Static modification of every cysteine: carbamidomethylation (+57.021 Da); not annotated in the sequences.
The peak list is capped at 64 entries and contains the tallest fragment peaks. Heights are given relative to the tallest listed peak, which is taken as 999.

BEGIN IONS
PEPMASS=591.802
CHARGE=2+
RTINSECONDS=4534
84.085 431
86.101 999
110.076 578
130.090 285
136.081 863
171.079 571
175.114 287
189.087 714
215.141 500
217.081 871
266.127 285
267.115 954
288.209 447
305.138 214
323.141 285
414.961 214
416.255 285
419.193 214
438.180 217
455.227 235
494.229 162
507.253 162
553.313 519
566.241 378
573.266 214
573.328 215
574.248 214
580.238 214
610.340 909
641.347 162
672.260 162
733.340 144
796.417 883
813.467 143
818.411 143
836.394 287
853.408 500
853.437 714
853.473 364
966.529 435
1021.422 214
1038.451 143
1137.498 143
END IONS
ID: SEIGWGHQIR 0.99
Mods: none | Chemical formula: C52H79N17O15 | Intensity explained: 33% | Bonds covered: 6 of 9 | Protein: Peptide chain release factor 2 (prfB, P55999) | Location: 312-321 | Measured neutral mass: 1181.589 Da | Order not fixed by the main ion series: S1-E2, Q8-R10
Annotation: {"416.255": "y(3)", "553.313": "y(4)", "610.340": "y(5)", "796.417": "y(6)", "853.437": "y(7)", "966.529": "y(8)", "217.081": "b(2)", "573.266": "b(5)", "189.087": "a(2)"}

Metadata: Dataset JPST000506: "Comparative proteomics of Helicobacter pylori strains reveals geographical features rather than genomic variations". Recorded for this sample: organism: Helicobacter pylori. Protease used: trypsin.